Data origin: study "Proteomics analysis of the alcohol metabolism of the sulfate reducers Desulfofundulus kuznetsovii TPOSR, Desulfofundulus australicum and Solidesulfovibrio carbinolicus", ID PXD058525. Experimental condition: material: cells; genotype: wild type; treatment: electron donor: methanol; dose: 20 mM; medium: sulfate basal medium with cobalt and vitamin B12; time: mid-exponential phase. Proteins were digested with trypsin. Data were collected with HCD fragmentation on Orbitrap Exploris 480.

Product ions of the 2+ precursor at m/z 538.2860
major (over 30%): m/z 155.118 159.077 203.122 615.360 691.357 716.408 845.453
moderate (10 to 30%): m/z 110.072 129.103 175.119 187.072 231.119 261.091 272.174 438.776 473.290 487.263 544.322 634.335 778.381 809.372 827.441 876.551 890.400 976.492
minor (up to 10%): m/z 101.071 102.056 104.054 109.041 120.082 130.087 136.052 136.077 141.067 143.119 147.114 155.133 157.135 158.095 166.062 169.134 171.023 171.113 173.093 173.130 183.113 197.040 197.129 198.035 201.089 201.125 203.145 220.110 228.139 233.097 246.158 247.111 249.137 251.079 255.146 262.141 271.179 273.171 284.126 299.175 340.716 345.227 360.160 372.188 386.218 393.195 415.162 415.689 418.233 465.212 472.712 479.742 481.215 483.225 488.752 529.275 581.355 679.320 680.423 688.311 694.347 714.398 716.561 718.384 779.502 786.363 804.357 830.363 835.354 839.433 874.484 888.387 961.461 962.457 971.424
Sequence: VMETAAQVAR
Estimated confidence: near certain
Modified residues: none
Monoisotopic mass: 1074.5492 Da
Error: +7.7 ppm
Intensity explained: 41%
Bonds covered: 9 of 9
Precursor neutral mass: 1074.557 Da
Stretches of unproven order: none
Annotated peaks: 845.453 = y8, 203.122 = a2, 716.408 = y7, 615.360 = y6, 544.322 = y5, 231.119 = b2, 976.492 = y9, 175.119 = y1, 827.441 = y8-H2O, 473.290 = y4, 104.054 = Imm-M, 345.227 = y3, 246.158 = y2, 529.275 = precursor-H2O(2+), 488.752 = y9(2+), 101.071 = Imm-Q, 479.742 = y9-H2O(2+), 102.056 = Imm-E, 299.175 = int(AQV), 360.160 = b3, 158.095 = y1-NH3, 372.188 = int(TAAQ)